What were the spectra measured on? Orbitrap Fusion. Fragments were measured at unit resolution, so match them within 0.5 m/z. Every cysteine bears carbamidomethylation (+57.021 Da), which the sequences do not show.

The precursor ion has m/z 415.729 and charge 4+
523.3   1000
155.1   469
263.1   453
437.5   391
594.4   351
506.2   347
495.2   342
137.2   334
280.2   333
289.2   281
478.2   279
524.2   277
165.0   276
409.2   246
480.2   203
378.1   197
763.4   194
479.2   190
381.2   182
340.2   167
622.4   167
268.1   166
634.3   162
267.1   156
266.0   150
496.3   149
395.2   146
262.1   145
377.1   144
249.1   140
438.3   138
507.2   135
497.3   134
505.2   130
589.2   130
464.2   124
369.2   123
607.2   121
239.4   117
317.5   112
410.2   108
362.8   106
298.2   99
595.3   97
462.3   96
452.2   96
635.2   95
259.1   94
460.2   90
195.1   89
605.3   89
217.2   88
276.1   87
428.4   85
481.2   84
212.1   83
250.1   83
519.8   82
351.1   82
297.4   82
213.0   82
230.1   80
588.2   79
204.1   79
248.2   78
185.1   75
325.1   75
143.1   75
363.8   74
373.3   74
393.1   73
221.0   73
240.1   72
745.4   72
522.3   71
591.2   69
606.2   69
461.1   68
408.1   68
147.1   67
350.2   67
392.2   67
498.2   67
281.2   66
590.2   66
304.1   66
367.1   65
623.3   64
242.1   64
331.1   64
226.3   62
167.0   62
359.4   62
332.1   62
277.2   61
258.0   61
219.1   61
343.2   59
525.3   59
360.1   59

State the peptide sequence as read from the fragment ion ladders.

The neutral mass of the precursor (m/z 415.729, 4+) is 1658.887 Da.

Start at 19.018 (water plus a proton) and follow the y series from the C-terminus:
y 155.1: +136.1 = an unassigned stretch
y 268.1: +113.0 = L/I
y 369.2: +101.1 = T
y 497.3: +128.1 = K/Q
y 634.3: +137.0 = H
y 763.4: +129.1 = E
From the end of the y ladder to the whole peptide (MH+): 896.5 = an unassigned stretch

Reading the b ions from the N-terminus, with a proton (1.007) as the start:
b 280.2: +279.2 = an unassigned stretch
b 409.2: +129.0 = E
b 523.3: +114.1 = N
b 622.4: +99.1 = V

Across the two ladders, b 622.4 to the complement of y 763.4: 275.1 = a mass that would fit C(+57.02) + D, or F + K/Q, or K/Q + M(+15.99)

Partial sequence: <gap 279.2>ENV<gap 275.1>EH(K/Q)TL<gap 136.1>. L = Leu or Ile.

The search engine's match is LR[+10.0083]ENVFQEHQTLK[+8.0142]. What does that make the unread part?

279.2: LR[+10.0083], 279.193 by calculation
275.1: FQ, 275.127 by calculation
136.1: K[+8.0142], 136.109 by calculation
Peptide mass: 1658.886 Da (calculated).

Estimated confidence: secure, 99%
What each peak is:
523.3 → b4
155.1 → y1
263.1 → b2-NH3
594.4 → a5
506.2 → b4-NH3
495.2 → a4
280.2 → b2
524.2 → b4 iso1
409.2 → b3
763.4 → y6
381.2 → a3
622.4 → b5
268.1 → y2
634.3 → y5
262.1 → b4++ or b2-H2O
507.2 → b4-NH3 iso1
497.3 → y4
369.2 → y3
605.3 → b5-NH3
519.8 → y8++
392.2 → b3-NH3
623.3 → b5 iso1